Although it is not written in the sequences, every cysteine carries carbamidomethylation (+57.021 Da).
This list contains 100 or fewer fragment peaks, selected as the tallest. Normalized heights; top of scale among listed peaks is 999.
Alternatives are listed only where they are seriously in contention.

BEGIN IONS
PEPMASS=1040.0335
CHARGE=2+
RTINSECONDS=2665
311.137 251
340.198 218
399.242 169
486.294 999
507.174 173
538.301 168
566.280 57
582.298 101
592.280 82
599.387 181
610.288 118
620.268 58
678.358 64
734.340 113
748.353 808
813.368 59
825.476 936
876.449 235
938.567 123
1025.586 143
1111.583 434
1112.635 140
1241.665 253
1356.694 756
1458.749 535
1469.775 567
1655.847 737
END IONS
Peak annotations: 486.29 -> y_4 | 825.48 -> y_7 | 1356.69 -> y_12 | 1655.85 -> y_15 | 1469.78 -> y_13 | 1241.67 -> y_11 | 311.14 -> b_2 | 876.45 -> y_16-NH3^2+ | 599.39 -> y_5 | 1025.59 -> y_9 | 1112.64 -> y_10 | 938.57 -> y_8 | 610.29 -> b_5 | 582.30 -> a_5 | 592.28 -> b_5-H2O | 566.28 -> internal-PEIPE
Candidate: YFIGELDESSLPEIPELK (confidence 99%)
PTMs: none
Elemental formula: C96H147N19O32
Calculated monoisotopic mass: 2078.0460 Da
Precursor mass error: +3.1 ppm
Share of listed intensity explained: 67%
Bonds covered: 11 of 17
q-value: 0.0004
Residues whose order the peaks leave open: Y1-F2, G4-E5, P12-E13, P15-K18

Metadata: The sample was obtained from Arabidopsis thaliana. Experimental condition: strain: Col-0; time: 2.5 weeks growth; medium: soil, 16 hour photoperiod. The proteins had been digested by trypsin. Acquisition was done on Q Exactive.